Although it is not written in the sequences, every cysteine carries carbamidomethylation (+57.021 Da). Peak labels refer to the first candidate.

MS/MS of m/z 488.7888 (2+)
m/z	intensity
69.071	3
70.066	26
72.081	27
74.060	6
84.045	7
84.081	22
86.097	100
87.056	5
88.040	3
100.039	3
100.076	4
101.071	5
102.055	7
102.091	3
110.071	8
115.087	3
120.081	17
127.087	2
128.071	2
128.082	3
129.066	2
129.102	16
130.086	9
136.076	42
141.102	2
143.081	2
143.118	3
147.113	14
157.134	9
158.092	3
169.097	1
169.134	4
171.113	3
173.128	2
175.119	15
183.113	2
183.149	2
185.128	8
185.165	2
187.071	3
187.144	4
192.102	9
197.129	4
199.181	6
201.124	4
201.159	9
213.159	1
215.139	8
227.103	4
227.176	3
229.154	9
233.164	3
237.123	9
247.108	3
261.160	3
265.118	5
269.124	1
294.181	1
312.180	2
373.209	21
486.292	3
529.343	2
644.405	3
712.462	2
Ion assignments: y1 = 147.113, y3 = 373.209, y4 = 486.292, y6 = 712.462, b2 = 265.118, y1-H2O = 129.102, y1-NH3 = 130.086, b2-H2O = 247.108, a2 = 237.123, int TI-CO = 187.144, int TI-H2O = 197.129, int II-CO = 199.181, int TI = 215.139, int PE = 227.103, int II = 227.176, immonium P = 70.066, immonium T = 74.060, immonium E-H2O = 84.045, immonium K-NH3 = 84.081, immonium L/I = 86.097, immonium E = 102.055, immonium Y = 136.076
Best hit: YTIIIPEK (prob. 95%)
PTMs: none | Calculated monoisotopic mass: 975.5641 Da | Precursor error: -1.1 ppm | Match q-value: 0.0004 | From protein: Cytoplasmic aconitate hydratase (ACO1, H0YTE6) | Taxon: Taeniopygia guttata | Observed mass: 975.563 Da

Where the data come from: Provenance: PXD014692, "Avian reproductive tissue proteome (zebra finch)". The sample was prepared from Taeniopygia guttata. Recorded for this sample: run type: fraction series; extract: RIPA buffer protein extract, SDS-PAGE in-gel tryptic digest. Proteolysis was carried out with trypsin. Fragmentation was carried out by HCD, with Q Exactive as the instrument.